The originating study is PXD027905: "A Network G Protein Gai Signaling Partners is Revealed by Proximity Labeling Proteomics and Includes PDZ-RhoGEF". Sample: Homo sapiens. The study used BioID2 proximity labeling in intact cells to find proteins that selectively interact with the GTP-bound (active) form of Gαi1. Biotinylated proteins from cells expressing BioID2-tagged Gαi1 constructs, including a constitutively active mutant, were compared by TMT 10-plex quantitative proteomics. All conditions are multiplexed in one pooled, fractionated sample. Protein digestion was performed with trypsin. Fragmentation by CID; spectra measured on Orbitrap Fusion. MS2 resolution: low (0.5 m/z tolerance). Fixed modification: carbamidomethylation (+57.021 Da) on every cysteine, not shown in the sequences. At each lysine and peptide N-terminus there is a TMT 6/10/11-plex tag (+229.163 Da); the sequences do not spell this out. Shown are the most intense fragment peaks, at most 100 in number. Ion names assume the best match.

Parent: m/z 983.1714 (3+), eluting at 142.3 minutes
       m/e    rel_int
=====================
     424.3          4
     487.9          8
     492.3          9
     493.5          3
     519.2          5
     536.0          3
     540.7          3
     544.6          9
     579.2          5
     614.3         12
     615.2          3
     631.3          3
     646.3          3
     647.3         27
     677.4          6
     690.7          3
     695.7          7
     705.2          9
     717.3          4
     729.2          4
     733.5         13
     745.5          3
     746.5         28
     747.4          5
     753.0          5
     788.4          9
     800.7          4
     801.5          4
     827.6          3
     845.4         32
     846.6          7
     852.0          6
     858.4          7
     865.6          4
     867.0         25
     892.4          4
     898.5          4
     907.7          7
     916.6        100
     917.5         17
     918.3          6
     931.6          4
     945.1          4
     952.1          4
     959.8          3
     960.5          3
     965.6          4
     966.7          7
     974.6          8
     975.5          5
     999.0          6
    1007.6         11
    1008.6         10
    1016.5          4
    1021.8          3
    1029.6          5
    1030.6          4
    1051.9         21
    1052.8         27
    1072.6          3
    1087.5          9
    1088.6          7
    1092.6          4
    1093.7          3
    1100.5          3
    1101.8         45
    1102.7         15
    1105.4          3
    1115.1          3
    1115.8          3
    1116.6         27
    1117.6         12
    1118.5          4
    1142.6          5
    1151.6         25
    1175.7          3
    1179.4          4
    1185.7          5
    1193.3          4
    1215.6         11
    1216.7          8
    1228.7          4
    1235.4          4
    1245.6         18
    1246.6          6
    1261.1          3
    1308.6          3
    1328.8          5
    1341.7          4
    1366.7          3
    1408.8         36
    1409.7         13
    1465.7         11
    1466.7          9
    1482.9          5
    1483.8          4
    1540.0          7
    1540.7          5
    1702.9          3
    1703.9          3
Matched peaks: 519.2 = y5; 647.3 = y6; 746.5 = y7; 1029.6 = y10; 1116.6 = y11; 1215.6 = y12; 1328.8 = y13; 1482.9 = y15; 1702.9 = y17; 852.0 = y17^2; 492.3 = b2; 646.3 = b4; 788.4 = b6; 974.6 = b8; 1087.5 = b9; 544.6 = b9^2; 1245.6 = b11; 1408.8 = b12; 1465.7 = b13; 867.0 = b16^2; 1016.5 = b19^2; 1101.8 = b21^2; 898.5 = y9-H2O; 1007.6 = b19-H2O^2; 845.4 = y8 or b7; 916.6 = b17^2 or y9; 1051.9 = y21^2 or b20^2; 493.5 = b2 13C; 747.4 = y7 13C; 975.5 = b8 13C; 1088.6 = b9 13C; 1117.6 = y11 13C; 1216.7 = y12 13C; 1246.6 = b11 13C; 1409.7 = b12 13C; 1466.7 = b13 13C; 1483.8 = y15 13C; 1703.9 = y17 13C
Likeliest peptide: DFPGAAGEISAYGPGLVSIAVVQDGDGR
Assignment confidence: confident, 99%
Modified residues: only the fixed ones
Theoretical neutral mass: 2946.4926 Da
Matched intensity: 61%
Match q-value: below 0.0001
Protein: Band 4.1-like protein 2 (EPB41L2, O43491)
Position in protein: 566-593
Protein's organism: Homo sapiens